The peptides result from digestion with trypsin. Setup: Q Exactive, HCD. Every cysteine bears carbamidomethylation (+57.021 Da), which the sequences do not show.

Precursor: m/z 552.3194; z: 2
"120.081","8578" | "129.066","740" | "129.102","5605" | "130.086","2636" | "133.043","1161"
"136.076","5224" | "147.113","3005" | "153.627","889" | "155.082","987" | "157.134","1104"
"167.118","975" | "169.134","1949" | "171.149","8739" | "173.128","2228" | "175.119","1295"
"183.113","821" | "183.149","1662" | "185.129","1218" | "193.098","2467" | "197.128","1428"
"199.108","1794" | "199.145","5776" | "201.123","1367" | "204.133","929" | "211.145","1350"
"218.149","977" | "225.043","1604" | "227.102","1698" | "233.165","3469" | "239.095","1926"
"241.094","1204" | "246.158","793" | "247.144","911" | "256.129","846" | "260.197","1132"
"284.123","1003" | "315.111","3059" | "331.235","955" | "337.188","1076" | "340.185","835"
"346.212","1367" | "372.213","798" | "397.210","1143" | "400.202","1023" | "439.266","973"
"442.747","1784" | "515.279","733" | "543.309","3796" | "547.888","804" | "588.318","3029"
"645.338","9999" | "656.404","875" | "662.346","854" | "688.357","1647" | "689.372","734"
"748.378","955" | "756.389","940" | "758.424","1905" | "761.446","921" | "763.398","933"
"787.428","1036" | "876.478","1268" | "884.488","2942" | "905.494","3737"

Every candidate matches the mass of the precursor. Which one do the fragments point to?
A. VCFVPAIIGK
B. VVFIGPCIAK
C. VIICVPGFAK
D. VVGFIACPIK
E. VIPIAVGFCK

B, i.e. VVFIGPCIAK.

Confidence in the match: 0.99
Marked peaks: immonium F (120.081), y1-H2O (129.102), y1-NH3 (130.086), immonium C(cam) (133.043), y1 (147.113), int(GP) (155.082), int(IA-CO) (157.134), a2 (171.149), int(IA) (185.129), b2 (199.145), y2-NH3 (201.123), y2 (218.149), int(VF) (247.144), int(GPC) (315.111), y3 (331.235), b3 (346.212), precursor-H2O++ (543.309), y5 (588.318), y6 (645.338), y7 (758.424), y8 (905.494)